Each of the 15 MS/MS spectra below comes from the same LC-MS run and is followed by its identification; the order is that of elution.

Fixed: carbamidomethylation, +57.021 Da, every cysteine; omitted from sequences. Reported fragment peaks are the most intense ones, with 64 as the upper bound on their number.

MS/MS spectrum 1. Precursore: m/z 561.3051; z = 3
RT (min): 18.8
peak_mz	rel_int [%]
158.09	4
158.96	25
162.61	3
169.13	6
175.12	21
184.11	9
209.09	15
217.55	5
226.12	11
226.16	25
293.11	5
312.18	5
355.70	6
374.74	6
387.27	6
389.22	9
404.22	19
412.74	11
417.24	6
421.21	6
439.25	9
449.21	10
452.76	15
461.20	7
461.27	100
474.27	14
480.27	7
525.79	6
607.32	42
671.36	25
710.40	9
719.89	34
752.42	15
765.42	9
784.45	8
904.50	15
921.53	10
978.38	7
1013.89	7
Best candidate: DKPKYEPPPRPTTR
Conf.: 99%
Modified residues: none; Monoisotopic mass: 1680.8948 Da; Mass error: -0.8 ppm; Explained intensity: 71%; Bond coverage: 8 of 13; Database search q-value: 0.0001; Source protein: 26S proteasome regulatory subunit 4 homolog (MMYC01_204414, A0A175W5H5); Protein's organism: Madurella mycetomatis; Order not fixed by the main ion series: D1-K2, P8-R10, P11-T13
Identified fragments: y1-17 (158.09), y1 (175.12), b2-18 (226.12), internal KP (226.16), internal YE (293.11), y6-17^2 (355.70), internal PKY (389.22), y7-17^2 (404.22), y7^2 (412.74), b7-17^2 (421.21), y8-17^2 (452.76), y8^2 (461.27), y4 (474.27), y12^3 (480.27), y9^2 (525.79), y10^2 (607.32), y11^2 (671.36), y6-17 (710.40), y12^2 (719.89), y8-17 (904.50), y8 (921.53)

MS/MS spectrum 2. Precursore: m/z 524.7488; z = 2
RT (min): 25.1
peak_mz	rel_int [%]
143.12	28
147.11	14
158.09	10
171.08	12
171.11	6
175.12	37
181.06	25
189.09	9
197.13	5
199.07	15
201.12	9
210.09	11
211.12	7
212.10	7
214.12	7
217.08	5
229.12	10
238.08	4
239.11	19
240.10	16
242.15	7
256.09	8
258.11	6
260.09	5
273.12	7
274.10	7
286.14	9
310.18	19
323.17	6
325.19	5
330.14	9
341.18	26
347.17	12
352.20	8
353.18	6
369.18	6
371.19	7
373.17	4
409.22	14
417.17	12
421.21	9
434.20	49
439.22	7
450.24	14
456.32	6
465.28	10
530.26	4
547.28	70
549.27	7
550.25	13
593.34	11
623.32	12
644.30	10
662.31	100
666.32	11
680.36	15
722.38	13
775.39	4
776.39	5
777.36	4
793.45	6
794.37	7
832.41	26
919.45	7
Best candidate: ESGIDLSGDR
Conf.: 99%
Modified residues: none; Monoisotopic mass: 1047.4833 Da; Mass error: -0.2 ppm; Explained intensity: 56%; Bond coverage: 8 of 9; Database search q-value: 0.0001; Source protein: Iron-sulfur cluster biogenesis chaperone, mitochondrial (MMYC01_204400, A0A175WA11); Protein's organism: Madurella mycetomatis; Order not fixed by the main ion series: G8-D9
Identified fragments: internal GI-28 (143.12), y1-17 (158.09), internal GI (171.11), y1 (175.12), a2 (189.09), b2-18 (199.07), internal LS (201.12), b2 (217.08), internal ID (229.12), b3-18 (256.09), internal SGD (260.09), y2-17 (273.12), b3 (274.10), internal GID (286.14), y3-17 (330.14), y3 (347.17), b4-18 (369.18), internal SGID (373.17), y4-17 (417.17), y4 (434.20), y5-17 (530.26), y5 (547.28), y6-18 (644.30), y6 (662.31), y7 (775.39), y8 (832.41), y9 (919.45)

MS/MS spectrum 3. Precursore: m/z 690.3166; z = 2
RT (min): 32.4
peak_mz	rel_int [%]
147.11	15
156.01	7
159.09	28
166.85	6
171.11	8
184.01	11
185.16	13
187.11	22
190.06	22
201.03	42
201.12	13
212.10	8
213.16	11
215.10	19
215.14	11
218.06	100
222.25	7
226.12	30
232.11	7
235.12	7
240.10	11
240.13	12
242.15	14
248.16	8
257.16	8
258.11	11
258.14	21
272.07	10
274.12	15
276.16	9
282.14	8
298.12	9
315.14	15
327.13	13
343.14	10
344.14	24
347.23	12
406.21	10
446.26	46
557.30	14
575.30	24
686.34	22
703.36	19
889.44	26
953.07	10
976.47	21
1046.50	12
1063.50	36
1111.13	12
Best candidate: GCVSSWQEGLEK
Conf.: 99%
Modified residues: only the fixed ones; Monoisotopic mass: 1378.6187 Da; Mass error: -0.0 ppm; Explained intensity: 57%; Bond coverage: 9 of 11; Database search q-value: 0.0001; Source protein: Acetyl-CoA carboxylase (MMYC01_204157, A0A175W6D6); Protein's organism: Madurella mycetomatis; Order not fixed by the main ion series: G1-C2, G9-L10
Identified fragments: y1 (147.11), imm(W) (159.09), internal GL (171.11), internal VS (187.11), a2 (190.06), b2 (218.06), internal QE-18 (240.10), internal QE (258.11), y2-18 (258.14), internal SW (274.12), y2 (276.16), y4 (446.26), y5-18 (557.30), y5 (575.30), y6-17 (686.34), y6 (703.36), y7 (889.44), y8 (976.47), y9-17 (1046.50), y9 (1063.50)

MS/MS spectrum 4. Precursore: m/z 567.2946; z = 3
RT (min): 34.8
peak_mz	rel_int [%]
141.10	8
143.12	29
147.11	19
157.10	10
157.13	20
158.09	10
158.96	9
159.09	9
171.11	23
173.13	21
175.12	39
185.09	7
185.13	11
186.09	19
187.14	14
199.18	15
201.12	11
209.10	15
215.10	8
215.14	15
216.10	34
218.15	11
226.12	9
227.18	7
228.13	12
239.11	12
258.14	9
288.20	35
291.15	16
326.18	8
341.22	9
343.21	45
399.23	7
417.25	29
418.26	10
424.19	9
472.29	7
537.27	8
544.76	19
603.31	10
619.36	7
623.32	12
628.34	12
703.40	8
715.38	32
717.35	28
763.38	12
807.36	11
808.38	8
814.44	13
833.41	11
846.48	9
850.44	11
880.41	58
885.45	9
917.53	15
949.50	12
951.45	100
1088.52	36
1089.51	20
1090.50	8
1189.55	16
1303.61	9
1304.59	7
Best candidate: VAIINTHAYNADELR
Conf.: 99%
Modified residues: none; Monoisotopic mass: 1698.8689 Da; Mass error: -4.1 ppm; Explained intensity: 59%; Bond coverage: 11 of 14; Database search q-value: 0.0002; Source protein: RuvB-like helicase (MMYC01_201375, A0A175WCI3); Protein's organism: Madurella mycetomatis; Order not fixed by the main ion series: V1-A2, A11-D12
Identified fragments: a2 (143.12), internal AI-28 (157.13), y1-17 (158.09), b2 (171.11), y1 (175.12), internal AI (185.13), internal NA (186.09), internal II-28 (199.18), internal HA (209.10), internal NT (216.10), internal II (227.18), internal IN (228.13), internal TH (239.11), y2 (288.20), internal IIN (341.22), y3-18 (399.23), y3 (417.25), internal NTHA (424.19), y9^2 (544.76), y5 (603.31), y6 (717.35), b14^2 (763.38), prec^2 (850.44), y7 (880.41), y8 (951.45), y9 (1088.52), y10 (1189.55), y11 (1303.61)

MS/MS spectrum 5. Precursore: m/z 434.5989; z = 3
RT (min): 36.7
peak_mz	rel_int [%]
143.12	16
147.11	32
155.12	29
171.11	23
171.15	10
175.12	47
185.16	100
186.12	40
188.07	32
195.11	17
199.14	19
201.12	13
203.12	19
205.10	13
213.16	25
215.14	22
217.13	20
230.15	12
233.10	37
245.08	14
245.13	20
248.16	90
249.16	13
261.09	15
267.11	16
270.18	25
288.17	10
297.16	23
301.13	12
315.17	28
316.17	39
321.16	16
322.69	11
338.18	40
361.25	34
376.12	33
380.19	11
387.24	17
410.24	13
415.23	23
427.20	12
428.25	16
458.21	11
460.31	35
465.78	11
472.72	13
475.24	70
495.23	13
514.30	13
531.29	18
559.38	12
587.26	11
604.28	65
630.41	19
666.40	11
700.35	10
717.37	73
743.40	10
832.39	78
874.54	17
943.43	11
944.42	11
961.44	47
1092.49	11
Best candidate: IGKEPFAVVITK
Conf.: 99%
Modified residues: none; Monoisotopic mass: 1300.7755 Da; Mass error: -0.5 ppm; Explained intensity: 30%; Bond coverage: 8 of 11; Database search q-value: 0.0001; Source protein: Beta-lactamase-like protein (MMYC01_202075, A0A175WB88); Protein's organism: Madurella mycetomatis; Order not fixed by the main ion series: I1-G2, K3-E4, P5-F6
Identified fragments: a2 (143.12), y1 (147.11), b2 (171.11), y2-18 (230.15), y2 (248.16), internal AVV (270.18), internal GKE-18 (297.16), internal GKE (315.17), internal PFA (316.17), y3 (361.25), b4-18 (410.24), internal PFAV (415.23), b4 (428.25), y4 (460.31), internal PFAVV (514.30), y5 (559.38), y6 (630.41), b7 (743.40), y8 (874.54)
Apparently also in the isolation window: LVMEDIEHYR, 3+, precursor 435.55. Ions: y1 (175.12), b2 (213.16), y2 (338.18), y3 (475.24), y4 (604.28), y5 (717.37), y6 (832.39)

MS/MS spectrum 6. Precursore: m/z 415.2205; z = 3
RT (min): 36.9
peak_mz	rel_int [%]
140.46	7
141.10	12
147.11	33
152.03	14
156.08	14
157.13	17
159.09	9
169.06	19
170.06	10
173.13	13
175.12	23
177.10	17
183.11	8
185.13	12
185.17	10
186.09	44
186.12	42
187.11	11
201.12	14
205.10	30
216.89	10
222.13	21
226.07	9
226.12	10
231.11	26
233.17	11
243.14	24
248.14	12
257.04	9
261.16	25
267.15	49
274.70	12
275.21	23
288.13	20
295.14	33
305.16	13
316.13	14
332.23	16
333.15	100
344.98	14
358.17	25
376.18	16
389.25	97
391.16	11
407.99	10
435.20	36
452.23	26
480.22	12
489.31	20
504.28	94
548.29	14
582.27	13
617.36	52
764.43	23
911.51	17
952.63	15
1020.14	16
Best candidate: FGQFFIDGGKK
Conf.: 99%
Modified residues: none; Monoisotopic mass: 1242.6397 Da; Mass error: -0.0 ppm; Explained intensity: 60%; Bond coverage: 9 of 10; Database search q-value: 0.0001; Source protein: Demethylmenaquinone methyltransferase (MMYC01_209823, A0A175VRC5); Protein's organism: Madurella mycetomatis; Order not fixed by the main ion series: F1-G2
Identified fragments: y1 (147.11), a2 (177.10), internal GQ (186.09), internal GK (186.12), b2 (205.10), internal GGK (243.14), internal FF-28 (267.15), y2 (275.21), internal FF (295.14), a3 (305.16), b3-17 (316.13), y3 (332.23), b3 (333.15), internal DGGK (358.17), y4 (389.25), a4 (452.23), b4 (480.22), y5 (504.28), y6 (617.36), y7 (764.43), y8 (911.51)

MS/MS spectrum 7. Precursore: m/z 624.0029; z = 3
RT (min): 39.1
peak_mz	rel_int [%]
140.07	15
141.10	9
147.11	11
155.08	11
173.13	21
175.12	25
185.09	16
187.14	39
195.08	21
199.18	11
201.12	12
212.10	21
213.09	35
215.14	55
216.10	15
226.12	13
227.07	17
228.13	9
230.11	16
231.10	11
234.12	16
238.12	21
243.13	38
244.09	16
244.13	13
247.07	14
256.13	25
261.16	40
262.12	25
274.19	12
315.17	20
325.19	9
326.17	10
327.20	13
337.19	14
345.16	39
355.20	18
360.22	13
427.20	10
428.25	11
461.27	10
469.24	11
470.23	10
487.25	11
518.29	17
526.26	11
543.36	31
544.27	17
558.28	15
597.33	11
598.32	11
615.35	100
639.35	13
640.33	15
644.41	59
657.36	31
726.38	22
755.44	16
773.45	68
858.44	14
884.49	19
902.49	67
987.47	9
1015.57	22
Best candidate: ITQTNVLLEDQPGTVNK
Conf.: 99%
Modified residues: none; Monoisotopic mass: 1868.9844 Da; Mass error: +1.3 ppm; Explained intensity: 42%; Bond coverage: 11 of 16; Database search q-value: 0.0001; Source protein: Glycine cleavage system H protein (MMYC01_205760, A0A175W0J4); Protein's organism: Madurella mycetomatis; Order not fixed by the main ion series: I1-T2, Q3-N5, D10-Q11
Identified fragments: y1 (147.11), a2 (187.14), b2 (215.14), internal PGT-18 (238.12), y2-17 (244.13), internal PGT (256.13), y2 (261.16), internal TNV (315.17), b3-18 (325.19), b3-17 (326.17), internal NVL (327.20), internal PGTV (355.20), y3 (360.22), internal TNVL (428.25), y4 (461.27), internal PGTVN (469.24), y5 (518.29), b5 (558.28), y6-18 (597.33), y6-17 (598.32), y6 (615.35), b6-18 (639.35), b6-17 (640.33), b6 (657.36), y7-17 (726.38), y8 (858.44), y9 (987.47)

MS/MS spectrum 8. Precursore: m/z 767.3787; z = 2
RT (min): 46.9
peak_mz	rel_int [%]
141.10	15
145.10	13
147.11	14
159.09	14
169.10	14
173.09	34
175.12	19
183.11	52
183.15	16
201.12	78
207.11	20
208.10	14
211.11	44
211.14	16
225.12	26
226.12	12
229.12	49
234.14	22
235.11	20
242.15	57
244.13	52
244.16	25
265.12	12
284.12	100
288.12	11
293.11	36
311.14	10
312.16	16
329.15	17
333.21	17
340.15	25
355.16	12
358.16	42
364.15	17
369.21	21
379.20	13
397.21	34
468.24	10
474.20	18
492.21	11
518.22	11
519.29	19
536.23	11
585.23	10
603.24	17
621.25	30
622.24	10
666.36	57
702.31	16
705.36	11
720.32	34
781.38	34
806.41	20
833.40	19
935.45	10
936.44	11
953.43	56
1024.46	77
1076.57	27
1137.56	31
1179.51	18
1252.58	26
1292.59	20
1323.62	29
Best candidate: LPADLAGDDGYGTLR
Conf.: 99%
Modified residues: none; Monoisotopic mass: 1532.7471 Da; Mass error: -2.8 ppm; Explained intensity: 36%; Bond coverage: 8 of 14; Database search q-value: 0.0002; Source protein: CENP-V/GFA domain-containing protein (MMYC01_203445, A0A175W8T3); Protein's organism: Madurella mycetomatis; Order not fixed by the main ion series: L1-P2, G7-D8, G10-L14
Identified fragments: y1 (175.12), a2 (183.15), b2 (211.14), internal LAG (242.15), internal PAD (284.12), a4 (369.21), b4-18 (379.20), b4 (397.21), internal PADLA (468.24), y6 (666.36), y7 (781.38), y9 (953.43), y10 (1024.46), y11 (1137.56), y12 (1252.58), y13 (1323.62)

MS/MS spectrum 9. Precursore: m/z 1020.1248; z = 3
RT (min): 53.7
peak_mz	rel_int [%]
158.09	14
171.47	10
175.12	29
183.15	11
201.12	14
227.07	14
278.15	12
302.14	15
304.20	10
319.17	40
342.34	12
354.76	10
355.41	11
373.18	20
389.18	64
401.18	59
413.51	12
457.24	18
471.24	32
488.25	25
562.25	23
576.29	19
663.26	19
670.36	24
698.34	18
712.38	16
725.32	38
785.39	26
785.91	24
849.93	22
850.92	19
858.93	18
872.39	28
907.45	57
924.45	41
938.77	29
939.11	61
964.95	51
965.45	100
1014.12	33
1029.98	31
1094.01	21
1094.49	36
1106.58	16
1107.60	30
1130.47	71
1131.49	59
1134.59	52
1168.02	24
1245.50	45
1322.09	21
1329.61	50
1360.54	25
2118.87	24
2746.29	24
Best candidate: (+42.01)-SDRPLSSRPLPSSFEDDEEFYNESGR
Conf.: 90%
Modified residues: acetylation on the N-terminus; Monoisotopic mass: 3057.3588 Da; Mass error: -2.0 ppm; Explained intensity: 64%; Bond coverage: 13 of 25; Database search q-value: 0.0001; Source protein: Respiratory supercomplex factor 1, mitochondrial (MMYC01_208419, A0A175VSS0); Protein's organism: Madurella mycetomatis; Order not fixed by the main ion series: S1-D2, P4-S6, P9-E15, N22-E23, S24-G25
Identified fragments: y1-17 (158.09), y1 (175.12), internal LS (201.12), b2-18 (227.07), y3-17 (302.14), y3 (319.17), a3 (373.18), b3 (401.18), b8^2 (471.24), y5 (562.25), internal PSSFED (663.26), b6 (698.34), y6 (725.32), b7 (785.39), b15^2 (849.93), y7 (872.39), b16^2 (907.45), b8-17 (924.45), y24^3 (938.77), y24^3 M+1 (939.11), b17^2 (964.95), b17^2 M+1 (965.45), prec-18^3 (1014.12), b19^2 (1094.01), y9 (1130.47), b10-17 (1134.59), y10 (1245.50), y23^2 (1329.61), y11 (1360.54)

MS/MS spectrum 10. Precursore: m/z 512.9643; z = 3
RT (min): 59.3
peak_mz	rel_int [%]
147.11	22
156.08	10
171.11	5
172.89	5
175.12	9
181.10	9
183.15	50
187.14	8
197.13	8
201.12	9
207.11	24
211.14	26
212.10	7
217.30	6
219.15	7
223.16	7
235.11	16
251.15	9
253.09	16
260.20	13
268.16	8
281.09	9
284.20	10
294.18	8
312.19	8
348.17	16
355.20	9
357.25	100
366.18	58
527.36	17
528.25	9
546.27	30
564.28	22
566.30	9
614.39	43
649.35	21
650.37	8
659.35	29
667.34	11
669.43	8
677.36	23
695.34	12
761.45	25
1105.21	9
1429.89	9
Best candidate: IDHPTLVFSGLPIK
Conf.: 99%
Modified residues: none; Monoisotopic mass: 1535.8712 Da; Mass error: -0.1 ppm; Explained intensity: 74%; Bond coverage: 9 of 13; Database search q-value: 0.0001; Source protein: Thiol-specific monooxygenase (MMYC01_205370, A0A175W1H9); Protein's organism: Madurella mycetomatis; Order not fixed by the main ion series: I1-H3, P4-T5, G10-L11
Identified fragments: y1 (147.11), internal GL (171.11), internal LP-28 (183.15), a2 (201.12), internal FS-28 (207.11), internal LP (211.14), internal FS (235.11), internal DH (253.09), y2 (260.20), internal GLP (268.16), internal PTL-18 (294.18), internal PTL (312.19), b3-18 (348.17), internal SGLP (355.20), y3 (357.25), b3 (366.18), y5 (527.36), b5-18 (546.27), b5 (564.28), y6 (614.39), b6-18 (659.35), b6 (677.36), y7 (761.45)

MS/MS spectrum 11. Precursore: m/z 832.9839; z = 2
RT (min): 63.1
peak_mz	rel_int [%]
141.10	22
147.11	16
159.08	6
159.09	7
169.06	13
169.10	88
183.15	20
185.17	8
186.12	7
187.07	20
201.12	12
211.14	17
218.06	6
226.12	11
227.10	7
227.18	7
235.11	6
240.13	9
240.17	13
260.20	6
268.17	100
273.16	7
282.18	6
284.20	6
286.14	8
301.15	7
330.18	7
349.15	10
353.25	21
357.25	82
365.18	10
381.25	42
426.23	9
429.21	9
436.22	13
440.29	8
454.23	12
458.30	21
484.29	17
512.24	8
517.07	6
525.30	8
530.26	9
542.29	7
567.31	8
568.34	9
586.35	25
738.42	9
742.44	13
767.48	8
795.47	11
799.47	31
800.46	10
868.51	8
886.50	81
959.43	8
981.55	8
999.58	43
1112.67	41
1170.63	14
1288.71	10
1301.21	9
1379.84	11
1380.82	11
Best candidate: EGVPAVLISGGVGATPLK
Conf.: 99%
Modified residues: none; Monoisotopic mass: 1663.9509 Da; Mass error: +1.4 ppm; Explained intensity: 72%; Bond coverage: 13 of 17; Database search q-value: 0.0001; Source protein: nitric oxide dioxygenase (MMYC01_207155, A0A175W1X2); Protein's organism: Madurella mycetomatis; Order not fixed by the main ion series: E1-G2, P4-A5, G11-V12, G13-A14
Identified fragments: internal PA-28 (141.10), y1 (147.11), a2 (159.08), b2-18 (169.06), internal PA (169.10), internal PL-28 (183.15), b2 (187.07), internal IS (201.12), internal PL (211.14), internal LI (227.18), y2 (260.20), internal VPA (268.17), internal AVL (284.20), b3 (286.14), internal SGGV (301.15), y3 (357.25), b4-18 (365.18), internal PAVL (381.25), a5 (426.23), b5-18 (436.22), y4-18 (440.29), b5 (454.23), y4 (458.30), y6-18 (568.34), y6 (586.35), y8 (742.44), y9 (799.47), y10 (886.50), y11 (999.58), y12 (1112.67), y15 (1379.84)

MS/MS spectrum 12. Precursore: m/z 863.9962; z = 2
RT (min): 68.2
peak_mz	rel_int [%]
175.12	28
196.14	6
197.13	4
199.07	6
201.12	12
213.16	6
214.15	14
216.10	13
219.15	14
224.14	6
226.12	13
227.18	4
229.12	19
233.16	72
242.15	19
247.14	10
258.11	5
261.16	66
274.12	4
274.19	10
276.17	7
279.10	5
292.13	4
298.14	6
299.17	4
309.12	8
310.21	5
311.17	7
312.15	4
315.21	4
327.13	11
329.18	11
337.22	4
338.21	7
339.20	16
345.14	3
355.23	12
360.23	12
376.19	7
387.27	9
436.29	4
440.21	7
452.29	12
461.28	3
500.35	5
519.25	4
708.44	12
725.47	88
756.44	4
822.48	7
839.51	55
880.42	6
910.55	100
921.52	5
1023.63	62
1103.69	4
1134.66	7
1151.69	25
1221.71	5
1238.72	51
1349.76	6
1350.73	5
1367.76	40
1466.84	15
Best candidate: LFVESQLANPQLLVR
Conf.: 99%
Modified residues: none; Monoisotopic mass: 1725.9778 Da; Mass error: +0.1 ppm; Explained intensity: 87%; Bond coverage: 12 of 14; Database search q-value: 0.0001; Source protein: Squalene synthase (MMYC01_202557, A0A175W7X6); Protein's organism: Madurella mycetomatis; Order not fixed by the main ion series: L1-F2, P10-Q11
Identified fragments: y1 (175.12), internal VE-28 (201.12), internal LV (213.16), internal QL-28 (214.15), internal SQ (216.10), internal FV-28 (219.15), internal PQ (226.12), internal LL (227.18), internal VE (229.12), a2 (233.16), internal QL (242.15), internal FV (247.14), b2 (261.16), y2 (274.19), internal LAN (299.17), internal SQL-18 (311.17), internal ESQ-18 (327.13), internal SQL (329.18), internal PQL (339.20), internal ESQ (345.14), internal QLL (355.23), b3 (360.23), internal FVE (376.19), y3 (387.27), internal PQLL (452.29), y4 (500.35), y6-17 (708.44), y6 (725.47), y7-17 (822.48), y7 (839.51), y8 (910.55), y9 (1023.63), y10-17 (1134.66), y10 (1151.69), y11 (1238.72), y12-18 (1349.76), y12-17 (1350.73), y12 (1367.76), y13 (1466.84)

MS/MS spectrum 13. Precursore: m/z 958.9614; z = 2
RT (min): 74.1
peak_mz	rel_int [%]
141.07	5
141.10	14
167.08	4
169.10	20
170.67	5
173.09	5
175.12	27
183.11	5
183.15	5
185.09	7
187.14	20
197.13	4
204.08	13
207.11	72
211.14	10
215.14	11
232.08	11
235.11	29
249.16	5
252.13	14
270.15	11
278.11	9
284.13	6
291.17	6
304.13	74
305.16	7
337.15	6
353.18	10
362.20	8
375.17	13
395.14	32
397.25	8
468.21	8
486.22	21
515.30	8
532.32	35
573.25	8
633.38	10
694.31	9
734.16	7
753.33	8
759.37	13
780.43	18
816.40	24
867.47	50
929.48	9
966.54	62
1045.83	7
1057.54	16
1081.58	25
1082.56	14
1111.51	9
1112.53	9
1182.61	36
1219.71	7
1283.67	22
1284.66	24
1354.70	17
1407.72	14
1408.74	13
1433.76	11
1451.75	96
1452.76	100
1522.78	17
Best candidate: SFCAPATTDVSFTPLFR
Conf.: 99%
Modified residues: only the fixed ones; Monoisotopic mass: 1915.9138 Da; Mass error: -2.9 ppm; Explained intensity: 68%; Bond coverage: 13 of 16; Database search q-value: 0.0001; Source protein: 30 kDa heat shock protein (MMYC01_205495, A0A175W4N5); Protein's organism: Madurella mycetomatis; Order not fixed by the main ion series: S1-F2, P14-F16
Identified fragments: internal AP-28 (141.10), internal AP (169.10), internal AT (173.09), y1 (175.12), internal PL-28 (183.15), internal CA-28 (204.08), a2 (207.11), internal PL (211.14), internal CA (232.08), b2 (235.11), internal PAT-18 (252.13), internal PAT (270.15), y2-17 (305.16), b3 (395.14), internal PATTD (486.22), y4-17 (515.30), y4 (532.32), y5 (633.38), y6 (780.43), y7 (867.47), y8 (966.54), y9 (1081.58), y10 (1182.61), y11 (1283.67), y11 M+1 (1284.66), y12 (1354.70), y13-18 (1433.76), y13 (1451.75), y13 M+1 (1452.76), y14 (1522.78)

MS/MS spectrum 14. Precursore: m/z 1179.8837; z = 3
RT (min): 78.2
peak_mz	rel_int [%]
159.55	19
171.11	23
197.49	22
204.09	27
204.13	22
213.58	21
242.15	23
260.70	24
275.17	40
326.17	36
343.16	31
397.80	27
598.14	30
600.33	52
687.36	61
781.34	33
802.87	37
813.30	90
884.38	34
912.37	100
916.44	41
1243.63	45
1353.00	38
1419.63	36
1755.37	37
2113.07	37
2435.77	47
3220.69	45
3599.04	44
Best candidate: HMDWNEVPQGTGGSVNVATWQDVINDSPLDAGK
Conf.: 90%
Modified residues: none; Monoisotopic mass: 3536.6267 Da; Mass error: +0.7 ppm; Explained intensity: 51%; Bond coverage: 8 of 32; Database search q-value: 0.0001; Source protein: Long chain acyl-CoA synthetase 7, peroxisomal (MMYC01_201469, A0A175WCX5); Protein's organism: Madurella mycetomatis; Order not fixed by the main ion series: H1-E6, P8-Q21, D22-I24, N25-D26, P28-D30, G32-K33
Identified fragments: internal VA (171.11), y2 (204.13), y3 (275.17), internal EVP (326.17), internal NEV (343.16), y6 (600.33), y7 (687.36), b6 (813.30), a7 (884.38), b7 (912.37), y9 (916.44), y12 (1243.63)

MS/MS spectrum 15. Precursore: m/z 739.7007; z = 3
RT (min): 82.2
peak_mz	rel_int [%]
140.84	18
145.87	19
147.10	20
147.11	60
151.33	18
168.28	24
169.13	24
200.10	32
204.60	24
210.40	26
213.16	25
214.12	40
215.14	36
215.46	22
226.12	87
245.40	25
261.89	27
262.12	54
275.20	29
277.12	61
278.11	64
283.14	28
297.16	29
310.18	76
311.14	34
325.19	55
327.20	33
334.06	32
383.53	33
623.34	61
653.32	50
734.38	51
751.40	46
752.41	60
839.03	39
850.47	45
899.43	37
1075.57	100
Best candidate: GGYFELVNFDPQVQAEIYK
Conf.: 90%
Modified residues: none; Monoisotopic mass: 2216.0790 Da; Mass error: +0.6 ppm; Explained intensity: 38%; Bond coverage: 7 of 18; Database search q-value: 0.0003; Source protein: Glutamate pyruvate transaminase (MMYC01_200025, A0A150ASR7); Protein's organism: Madurella mycetomatis; Order not fixed by the main ion series: G1-Y3, F4-D10, P11-Q12, A15-I17
Identified fragments: y1 (147.11), b3 (278.11), y2 (310.18), internal PQV (325.19), internal LVN (327.20), y5 (623.34), y6-17 (734.38), y6 (751.40), y7 (850.47), y9 (1075.57)

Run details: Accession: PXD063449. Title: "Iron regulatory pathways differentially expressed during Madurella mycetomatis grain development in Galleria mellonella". Organism(s): Madurella mycetomatis. Experimental condition: strain: MM55; material: mycelia; treatment: iron limitation; time: 7 days; medium: iron-deplete yeast nitrogen base with glucose and glutamine, pH 6.5; extract: SDS lysate, FASP tryptic digest. Protease: trypsin. Measured on Q Exactive (HCD).